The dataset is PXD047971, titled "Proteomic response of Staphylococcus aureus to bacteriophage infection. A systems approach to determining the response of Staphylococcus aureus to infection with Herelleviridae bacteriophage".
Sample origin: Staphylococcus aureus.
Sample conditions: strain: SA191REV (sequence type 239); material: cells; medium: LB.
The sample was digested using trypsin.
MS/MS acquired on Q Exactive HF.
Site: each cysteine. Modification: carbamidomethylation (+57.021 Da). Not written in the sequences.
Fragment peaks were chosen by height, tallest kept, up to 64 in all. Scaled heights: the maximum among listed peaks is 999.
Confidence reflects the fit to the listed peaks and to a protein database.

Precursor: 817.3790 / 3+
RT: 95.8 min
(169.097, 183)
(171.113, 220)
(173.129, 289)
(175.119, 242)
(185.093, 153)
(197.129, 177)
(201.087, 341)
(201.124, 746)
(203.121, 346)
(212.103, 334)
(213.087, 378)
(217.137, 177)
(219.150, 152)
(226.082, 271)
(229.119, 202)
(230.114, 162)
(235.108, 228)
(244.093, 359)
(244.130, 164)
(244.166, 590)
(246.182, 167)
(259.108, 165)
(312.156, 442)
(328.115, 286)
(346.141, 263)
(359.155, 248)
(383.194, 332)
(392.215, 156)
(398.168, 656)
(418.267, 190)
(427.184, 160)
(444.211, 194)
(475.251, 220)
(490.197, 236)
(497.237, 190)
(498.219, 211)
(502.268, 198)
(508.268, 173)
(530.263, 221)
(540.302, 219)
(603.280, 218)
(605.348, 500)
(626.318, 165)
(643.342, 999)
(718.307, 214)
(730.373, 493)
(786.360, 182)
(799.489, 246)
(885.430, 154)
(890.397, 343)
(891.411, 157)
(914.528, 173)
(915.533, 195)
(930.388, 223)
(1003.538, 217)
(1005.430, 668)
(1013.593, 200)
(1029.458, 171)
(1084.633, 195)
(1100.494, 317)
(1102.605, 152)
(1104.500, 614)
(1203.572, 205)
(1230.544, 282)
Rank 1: ASAEMIDPDVAFVVDCSPANDVK (prob. 99%)
Theoretical neutral mass: 2449.1141 Da
Share of listed intensity explained: 46%
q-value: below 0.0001
Measured neutral mass: 2449.115 Da
Matched peaks: 643.342 (y(6)+) | 1005.430 (y(9)+) | 398.168 (int(PAND)) | 1104.500 (y(10)+) | 730.373 (y(7)+) | 312.156 (int(PDV)) | 890.397 (y(8)+) | 212.103 (b(3)-H2O+) | 383.194 (int(PDVA)) | 1100.494 (b(11)+) | 328.115 (int(DPD)) | 359.155 (b(4)+) | 490.197 (b(5)+) | 930.388 (b(9)+) | 530.263 (int(PDVAF)) | 475.251 (y(4)+) | 603.280 (b(6)+) | 718.307 (b(7)+) | 1203.572 (y(11)+) | 497.237 (int(PANDV)) | 1029.458 (b(10)+) | 246.182 (y(2)+) | 626.318 (y(6)-NH3+) | 230.114 (b(3)+) | 427.184 (int(DPDV))